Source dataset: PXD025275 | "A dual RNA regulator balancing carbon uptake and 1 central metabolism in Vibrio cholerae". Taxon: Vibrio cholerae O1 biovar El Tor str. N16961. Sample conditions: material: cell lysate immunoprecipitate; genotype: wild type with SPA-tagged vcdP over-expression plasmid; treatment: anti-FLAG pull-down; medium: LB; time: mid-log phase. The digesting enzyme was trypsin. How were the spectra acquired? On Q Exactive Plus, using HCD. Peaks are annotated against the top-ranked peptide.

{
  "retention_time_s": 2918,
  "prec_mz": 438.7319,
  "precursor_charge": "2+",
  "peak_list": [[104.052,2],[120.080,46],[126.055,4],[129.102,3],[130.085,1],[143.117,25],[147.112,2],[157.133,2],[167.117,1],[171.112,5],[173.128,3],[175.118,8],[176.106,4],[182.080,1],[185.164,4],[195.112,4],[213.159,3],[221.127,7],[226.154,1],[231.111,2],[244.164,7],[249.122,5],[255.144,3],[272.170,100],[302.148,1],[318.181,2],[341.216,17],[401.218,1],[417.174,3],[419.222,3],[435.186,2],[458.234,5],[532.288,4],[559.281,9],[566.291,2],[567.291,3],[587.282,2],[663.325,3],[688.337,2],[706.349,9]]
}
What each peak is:
175.118  y1 +R
272.170  y2 +P
458.234  y4 +AD
559.281  y5 +T
706.349  y6 +F
171.112  b2 +GL
318.181  b3 +F
255.144  y2-NH3
688.337  y6-H2O
401.218  b4-H2O
587.282  b6-H2O
143.117  a2
221.127  int(FT-CO)
231.111  int(FT-H2O)
249.122  int(FT)
435.186  int(FTAD)
120.080  Imm-F
Leading candidate: GLFTADPR
Estimated confidence: confident
Other possibilities: n/a
PTMs: none
Calculated monoisotopic mass: 875.4501 Da
Precursor mass error: -1.0 ppm
Share of listed intensity explained: 75%
Cleavages seen: 5 of 7
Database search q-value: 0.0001
Protein match: Glutamate 5-kinase (proB, Q9KPT8)
Observed mass: 875.449 Da